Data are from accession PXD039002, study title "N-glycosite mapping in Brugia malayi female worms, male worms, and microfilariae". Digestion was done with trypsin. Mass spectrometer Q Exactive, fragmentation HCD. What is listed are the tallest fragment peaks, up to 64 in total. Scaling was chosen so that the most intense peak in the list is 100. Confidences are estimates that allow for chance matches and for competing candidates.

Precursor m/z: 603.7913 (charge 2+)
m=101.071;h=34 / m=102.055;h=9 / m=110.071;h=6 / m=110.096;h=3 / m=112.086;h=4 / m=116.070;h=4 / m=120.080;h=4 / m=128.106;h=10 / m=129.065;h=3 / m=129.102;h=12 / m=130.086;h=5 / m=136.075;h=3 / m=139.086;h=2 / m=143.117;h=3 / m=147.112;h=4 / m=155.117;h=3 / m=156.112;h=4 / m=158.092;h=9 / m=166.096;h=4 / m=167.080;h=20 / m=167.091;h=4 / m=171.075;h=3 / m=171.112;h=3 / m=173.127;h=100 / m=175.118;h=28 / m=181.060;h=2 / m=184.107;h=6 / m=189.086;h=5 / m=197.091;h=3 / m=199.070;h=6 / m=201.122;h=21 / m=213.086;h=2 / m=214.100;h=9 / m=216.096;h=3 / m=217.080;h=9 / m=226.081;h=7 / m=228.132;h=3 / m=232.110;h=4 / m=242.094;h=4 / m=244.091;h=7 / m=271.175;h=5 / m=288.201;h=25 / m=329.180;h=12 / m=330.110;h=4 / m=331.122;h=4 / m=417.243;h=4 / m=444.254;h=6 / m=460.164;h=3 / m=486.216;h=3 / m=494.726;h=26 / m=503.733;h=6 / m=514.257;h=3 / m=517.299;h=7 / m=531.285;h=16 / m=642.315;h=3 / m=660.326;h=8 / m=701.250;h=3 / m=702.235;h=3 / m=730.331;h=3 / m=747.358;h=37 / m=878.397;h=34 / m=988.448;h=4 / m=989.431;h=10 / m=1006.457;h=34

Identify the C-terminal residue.
Arginine (R).

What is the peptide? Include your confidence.
TVQMSENEIR
Confidence: 0.99

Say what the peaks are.
101.071 -> imm. Q, 102.055 -> imm. E, 112.086 -> imm. R-NH3, 158.092 -> y1-NH3, 173.127 -> a2, 175.118 -> y1, 189.086 -> int(SE-CO), 199.070 -> int(SE-H2O), 201.122 -> b2, 216.096 -> int(EN-CO), 217.080 -> int(SE), 226.081 -> int(EN-H2O), 228.132 -> int(VQ), 244.091 -> int(EN), 271.175 -> y2-NH3, 288.201 -> y2, 329.180 -> b3, 331.122 -> int(SEN), 417.243 -> y3, 460.164 -> int(SENE), 486.216 -> int(ENEI), 494.726 -> y8-H2O²⁺, 503.733 -> y8²⁺, 514.257 -> y4-NH3, 531.285 -> y4, 642.315 -> y5-H2O, 660.326 -> y5, 730.331 -> y6-NH3, 747.358 -> y6, 878.397 -> y7, 988.448 -> y8-H2O, 989.431 -> y8-NH3, 1006.457 -> y8

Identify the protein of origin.
Serine/threonine-protein phosphatase (bma-gsp-1, A0A0J9XZA1), residues 27 to 36.

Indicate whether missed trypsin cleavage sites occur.
No missed cleavages.

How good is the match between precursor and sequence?
Against the calculated m/z of 603.7928, the error is -2.5 ppm.

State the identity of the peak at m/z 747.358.
Assignment for m/z 747.358: y6, i.e. the last 6 residues (SENEIR), charge 1+.